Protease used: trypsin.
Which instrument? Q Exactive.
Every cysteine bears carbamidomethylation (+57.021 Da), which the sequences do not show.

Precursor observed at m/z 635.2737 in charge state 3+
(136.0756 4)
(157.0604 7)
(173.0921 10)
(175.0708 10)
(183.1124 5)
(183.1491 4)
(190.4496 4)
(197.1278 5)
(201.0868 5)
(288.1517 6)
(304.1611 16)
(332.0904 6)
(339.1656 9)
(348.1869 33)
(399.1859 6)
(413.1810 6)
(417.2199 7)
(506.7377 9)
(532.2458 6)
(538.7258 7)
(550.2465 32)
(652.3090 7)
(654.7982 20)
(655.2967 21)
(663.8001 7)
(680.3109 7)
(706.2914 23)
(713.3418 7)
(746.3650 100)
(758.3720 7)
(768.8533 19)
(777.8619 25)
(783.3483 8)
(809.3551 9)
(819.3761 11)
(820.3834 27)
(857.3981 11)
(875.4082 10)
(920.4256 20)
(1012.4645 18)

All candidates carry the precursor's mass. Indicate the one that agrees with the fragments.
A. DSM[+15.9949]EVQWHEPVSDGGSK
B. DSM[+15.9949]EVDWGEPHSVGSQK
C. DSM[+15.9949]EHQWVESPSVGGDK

DSM[+15.9949]EVQWHEPVSDGGSK, candidate A.

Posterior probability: 0.99
Fragment matches:
175.07: a_2
197.13: int. PV
332.09: b_3-H2O
348.19: y_4
399.19: int. PVSD
506.74: y_10++
550.25: y_6
654.80: y_12-H2O++
655.30: y_12-NH3++
663.80: y_12++
713.34: y_13++
746.37: y_8
768.85: y_14-H2O++
777.86: y_14++
857.40: y_9-H2O
875.41: y_9
1012.46: y_10